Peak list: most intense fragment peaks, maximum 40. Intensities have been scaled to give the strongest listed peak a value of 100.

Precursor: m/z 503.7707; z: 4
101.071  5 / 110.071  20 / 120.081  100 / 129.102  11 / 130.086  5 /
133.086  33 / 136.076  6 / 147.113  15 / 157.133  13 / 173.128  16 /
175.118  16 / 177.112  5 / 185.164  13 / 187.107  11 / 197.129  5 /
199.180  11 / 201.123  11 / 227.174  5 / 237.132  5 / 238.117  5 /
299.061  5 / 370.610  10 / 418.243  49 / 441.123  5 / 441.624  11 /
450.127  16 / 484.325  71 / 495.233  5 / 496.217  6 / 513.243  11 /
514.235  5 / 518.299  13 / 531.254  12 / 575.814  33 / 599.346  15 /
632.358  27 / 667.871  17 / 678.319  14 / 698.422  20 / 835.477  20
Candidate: QFGPTFALDTVHVDPVIR (0.99)
Modifications: none | Elemental formula: C93H142N24O26 | Calculated monoisotopic mass: 2011.0527 Da
Explained peaks: 101.071 is a1; 110.071 is imm H; 120.081 is imm F; 173.128 is internal TV-CO; 175.118 is y1; 197.129 is internal PV; 201.123 is internal TV; 237.132 is internal VH; 418.243 is y7^2; 484.325 is y4; 513.243 is b5-H2O; 514.235 is b5-NH3; 518.299 is y9^2; 531.254 is b5; 575.814 is y10^2; 599.346 is y5; 632.358 is y11^2; 667.871 is y12^2; 678.319 is b6; 698.422 is y6; 835.477 is y7

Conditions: The sample under study is from Homo sapiens. FFPE tissue microdissection, protein extraction, digestion, LC-MS/MS on Q Exactive; total protein approach quantification. Recorded for this sample: material: colorectal tissue, microdissected cells (FFPE); clinical group: adenoma. Protein digestion was performed with trypsin. These are HCD spectra.